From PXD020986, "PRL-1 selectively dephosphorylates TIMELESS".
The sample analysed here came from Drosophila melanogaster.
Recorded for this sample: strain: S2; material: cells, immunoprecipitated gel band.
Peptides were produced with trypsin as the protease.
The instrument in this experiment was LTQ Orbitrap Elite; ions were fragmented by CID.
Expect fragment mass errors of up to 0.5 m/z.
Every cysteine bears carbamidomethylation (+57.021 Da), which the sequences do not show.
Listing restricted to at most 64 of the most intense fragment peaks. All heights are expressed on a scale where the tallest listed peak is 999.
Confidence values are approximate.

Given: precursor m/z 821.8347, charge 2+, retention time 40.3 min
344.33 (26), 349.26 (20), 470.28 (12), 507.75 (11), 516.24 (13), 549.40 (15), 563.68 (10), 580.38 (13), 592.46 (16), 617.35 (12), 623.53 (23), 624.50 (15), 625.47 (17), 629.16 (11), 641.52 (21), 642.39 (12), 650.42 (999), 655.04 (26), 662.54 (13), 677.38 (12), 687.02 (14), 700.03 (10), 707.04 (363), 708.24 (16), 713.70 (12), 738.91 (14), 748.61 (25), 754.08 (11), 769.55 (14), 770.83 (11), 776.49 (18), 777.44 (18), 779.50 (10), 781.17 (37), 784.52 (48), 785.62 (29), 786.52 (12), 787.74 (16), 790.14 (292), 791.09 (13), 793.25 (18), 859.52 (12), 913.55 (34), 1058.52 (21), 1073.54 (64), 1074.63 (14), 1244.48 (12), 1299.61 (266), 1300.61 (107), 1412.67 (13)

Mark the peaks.
b3 (344.33), y3 (349.26), y10-H2O(2+) (641.52), y10(2+) (650.42), y11(2+) (707.04), y6 (784.52), y6+i (785.62), b7 (859.52), y7 (913.55), y8 (1073.54), y8+i (1074.63), y10 (1299.61), y10+i (1300.61)

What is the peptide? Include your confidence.
TEIPECECFQSDK (prob. 99%)

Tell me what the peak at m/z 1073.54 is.
The ion at m/z 1073.54 is y8, corresponding to the last 8 residues (CECFQSDK), charge 1+.

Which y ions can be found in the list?
y3, y6, y7, y8, y10 and y11.